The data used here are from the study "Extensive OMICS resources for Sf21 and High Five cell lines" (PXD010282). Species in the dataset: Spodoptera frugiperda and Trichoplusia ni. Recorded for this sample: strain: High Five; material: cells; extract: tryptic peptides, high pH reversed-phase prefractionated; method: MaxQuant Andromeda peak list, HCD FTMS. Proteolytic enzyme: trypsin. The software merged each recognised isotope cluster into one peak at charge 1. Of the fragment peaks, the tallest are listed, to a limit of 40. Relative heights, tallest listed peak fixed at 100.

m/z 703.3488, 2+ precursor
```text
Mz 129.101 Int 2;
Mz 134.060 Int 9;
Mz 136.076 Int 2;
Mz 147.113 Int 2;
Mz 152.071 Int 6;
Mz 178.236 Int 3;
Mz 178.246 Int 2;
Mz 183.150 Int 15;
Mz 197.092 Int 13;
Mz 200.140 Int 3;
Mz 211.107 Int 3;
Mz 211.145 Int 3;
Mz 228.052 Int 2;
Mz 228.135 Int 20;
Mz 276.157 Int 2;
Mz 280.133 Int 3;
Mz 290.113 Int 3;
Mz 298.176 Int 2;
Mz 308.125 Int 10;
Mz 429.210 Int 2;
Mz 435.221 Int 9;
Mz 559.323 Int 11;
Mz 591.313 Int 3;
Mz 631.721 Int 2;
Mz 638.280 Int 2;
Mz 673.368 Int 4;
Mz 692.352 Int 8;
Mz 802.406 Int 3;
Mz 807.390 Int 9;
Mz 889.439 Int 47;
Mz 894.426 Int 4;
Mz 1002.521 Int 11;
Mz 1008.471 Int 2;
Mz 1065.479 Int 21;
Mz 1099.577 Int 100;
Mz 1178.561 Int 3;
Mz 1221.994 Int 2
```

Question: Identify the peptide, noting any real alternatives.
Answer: LNIGNSN[+0.9840]TGVSSNK [very high, 98%]

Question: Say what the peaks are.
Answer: [(129.101, "y1-H2O"), (147.113, "y1"), (200.140, "a2"), (211.107, "b2-NH3"), (228.135, "b2"), (435.221, "y4"), (591.313, "y6"), (692.352, "y7"), (807.390, "y8"), (894.426, "y9"), (1008.471, "y10"), (1065.479, "y11"), (1178.561, "y12")]

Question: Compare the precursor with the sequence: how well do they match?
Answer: By calculation the m/z is 703.3495, which means an error of -1.0 ppm.